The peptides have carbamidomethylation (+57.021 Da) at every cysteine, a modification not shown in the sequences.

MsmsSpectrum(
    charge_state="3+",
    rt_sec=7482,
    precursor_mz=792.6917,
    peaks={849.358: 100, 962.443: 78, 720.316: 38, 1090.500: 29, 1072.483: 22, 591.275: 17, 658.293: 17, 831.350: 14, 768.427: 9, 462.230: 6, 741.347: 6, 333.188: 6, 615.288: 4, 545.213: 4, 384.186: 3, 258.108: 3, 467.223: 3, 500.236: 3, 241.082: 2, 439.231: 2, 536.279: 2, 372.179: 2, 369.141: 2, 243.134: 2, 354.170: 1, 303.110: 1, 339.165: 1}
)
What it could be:
1. (carb)-MQQNIQELEEQLEEEESAR (high, 85%)
2. anything else (very low, 15%)
Precursor mass error: -0.6 ppm
Share of listed intensity explained: 91%
Backbone bonds with an ion: 10 of 18
Species: Homo sapiens
Precursor neutral mass: 2375.053 Da
Residues whose order the peaks leave open: M1-Q2, Q3-N4, Q6-E10, S17-R19
Ion assignments: 243.134 int(EL), 258.108 int(QE), 303.110 b2+, 333.188 y3+, 372.179 int(ELE), 462.230 y4+, 500.236 int(QELE), 545.213 b4+, 591.275 y5+, 658.293 b5+, 720.316 y6+, 831.350 y7-H2O+, 849.358 y7+, 962.443 y8+, 1072.483 y9-H2O+, 1090.500 y9+

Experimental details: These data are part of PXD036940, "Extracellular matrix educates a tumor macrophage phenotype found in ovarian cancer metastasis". The sample analysed here came from Homo sapiens. The sample: clinical group: ovarian cancer metastasis; extract: ECM enrichment, urea solubilization, trypsin digest. The protein sample was treated with trypsin for digestion. The peptides were measured on Q Exactive.